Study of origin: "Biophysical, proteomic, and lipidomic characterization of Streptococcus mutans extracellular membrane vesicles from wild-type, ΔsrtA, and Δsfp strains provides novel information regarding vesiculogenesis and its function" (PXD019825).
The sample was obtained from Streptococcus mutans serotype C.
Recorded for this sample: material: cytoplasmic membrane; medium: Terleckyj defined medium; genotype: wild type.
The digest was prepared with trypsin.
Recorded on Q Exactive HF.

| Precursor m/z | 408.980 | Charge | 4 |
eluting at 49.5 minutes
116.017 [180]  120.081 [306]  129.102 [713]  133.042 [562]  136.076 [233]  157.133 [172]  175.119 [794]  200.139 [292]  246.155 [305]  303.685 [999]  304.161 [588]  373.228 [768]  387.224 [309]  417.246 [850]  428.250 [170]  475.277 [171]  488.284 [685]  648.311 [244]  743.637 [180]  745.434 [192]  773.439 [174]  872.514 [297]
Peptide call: KRFNNIVIC(+57.02)AIER, probability 99%
Formula: C71H121N23O19S
Monoisotopic mass: 1631.8930 Da
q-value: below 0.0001
From protein: Trk system potassium uptake protein TrkA (trkA, A0AAX1K2F9)
Protein positions: 173-185
Observed mass: 1631.891 Da
Stretches of unproven order: K1-I6
Explained peaks:
116.017 [180][n/a]  120.081 [306][Imm-F]  129.102 [713][n/a]  133.042 [562][Imm-C(cam)]  136.076 [233][n/a]  157.133 [172][n/a]  175.119 [794][y1]  200.139 [292][n/a]  246.155 [305][n/a]  303.685 [999][n/a]  304.161 [588][y2]  373.228 [768][n/a]  387.224 [309][b6++]  417.246 [850][y3]  428.250 [170][b7-NH3++]  475.277 [171][n/a]  488.284 [685][y4]  648.311 [244][y5]  743.637 [180][n/a]  745.434 [192][n/a]  773.439 [174][b6]  872.514 [297][b7]